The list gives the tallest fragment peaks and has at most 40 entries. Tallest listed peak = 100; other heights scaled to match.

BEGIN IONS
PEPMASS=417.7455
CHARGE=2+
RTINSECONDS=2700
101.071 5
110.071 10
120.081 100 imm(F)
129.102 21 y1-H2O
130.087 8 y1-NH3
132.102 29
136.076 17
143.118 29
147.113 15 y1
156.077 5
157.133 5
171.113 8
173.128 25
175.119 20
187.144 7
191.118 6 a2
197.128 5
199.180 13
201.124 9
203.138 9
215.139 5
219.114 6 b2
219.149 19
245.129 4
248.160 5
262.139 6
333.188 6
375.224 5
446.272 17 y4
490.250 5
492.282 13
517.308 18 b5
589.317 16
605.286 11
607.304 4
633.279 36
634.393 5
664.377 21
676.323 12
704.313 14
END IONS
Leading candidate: FAVAKNGK
Probability correct: 0.95
Mods: none; Elemental formula: C38H63N11O10; Precursor error: +0.6 ppm; Explained intensity: 33%; Cleavages seen: 4 of 7; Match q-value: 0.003; Residues whose order the peaks leave open: F1-A2, V3-A4, N6-G7

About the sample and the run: The sample: organism: Halichondria panicea; material: dissociated sponge cells. Protein digestion was performed with trypsin. These are HCD spectra acquired on Q Exactive Plus.